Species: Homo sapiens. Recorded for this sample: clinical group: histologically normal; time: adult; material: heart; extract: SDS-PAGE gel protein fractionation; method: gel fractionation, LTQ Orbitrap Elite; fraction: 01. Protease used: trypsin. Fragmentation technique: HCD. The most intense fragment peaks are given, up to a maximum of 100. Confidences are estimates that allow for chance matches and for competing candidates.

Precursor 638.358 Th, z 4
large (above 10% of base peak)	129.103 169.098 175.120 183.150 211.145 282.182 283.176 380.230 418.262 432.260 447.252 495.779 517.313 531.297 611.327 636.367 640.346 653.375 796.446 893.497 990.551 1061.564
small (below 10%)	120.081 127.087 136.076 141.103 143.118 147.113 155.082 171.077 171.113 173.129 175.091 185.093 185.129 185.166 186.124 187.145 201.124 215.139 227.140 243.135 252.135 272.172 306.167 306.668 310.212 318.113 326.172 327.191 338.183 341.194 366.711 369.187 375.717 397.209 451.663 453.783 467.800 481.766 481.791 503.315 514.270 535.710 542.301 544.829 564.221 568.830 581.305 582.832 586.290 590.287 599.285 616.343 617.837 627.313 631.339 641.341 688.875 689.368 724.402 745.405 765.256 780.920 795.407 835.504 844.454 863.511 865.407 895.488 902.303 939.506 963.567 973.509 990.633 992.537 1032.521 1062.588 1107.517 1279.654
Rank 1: PSRPSKPIVAMDPIAPPGKPQNPR (firm, 99%)
Modified residues: none; Molecular formula: C113H188N34O31S; Calculated mass: 2549.3900 Da; Intensity explained: 69%; From protein: Titin (TTN, Q8WZ42); Position in protein: 30944-30967; Order not fixed by the main ion series: P1-S2, P4-K6, G18-K19, Q21-N22
Fragment matches: int PG-CO (127.087), int AP-CO (141.103), int VA-CO (143.118), int PG (155.082), int AP (169.098), int VA (171.113), y1+ (175.120), int PI-CO (183.150), b2+ (185.093), int IA (185.129), int GK (186.124), int PI (211.145), int PPG (252.135), y2+ (272.172), int PIA (282.182), int PGK (283.176), y5++ (306.167), int PIV (310.212), int AMD (318.113), int DPI (326.172), b6++ (327.191), b3+ (341.194), b7-H2O++ (366.711), y3-NH3+ (369.187), b7++ (375.717), int PPGK (380.230), int DPIA (397.209), b8++ (432.260), y8++ (447.252), b9++ (481.791), y9++ (495.779), y4+ (514.270), b10++ (517.313), y10++ (531.297), b11++ (582.832), y5+ (611.327), b12-H2O++ (631.339), y12++ (636.367), b12++ (640.346), b6+ (653.375), b13++ (688.875), y7+ (796.446), y16++ (844.454), b8+ (863.511), y8+ (893.497), y9+ (990.551)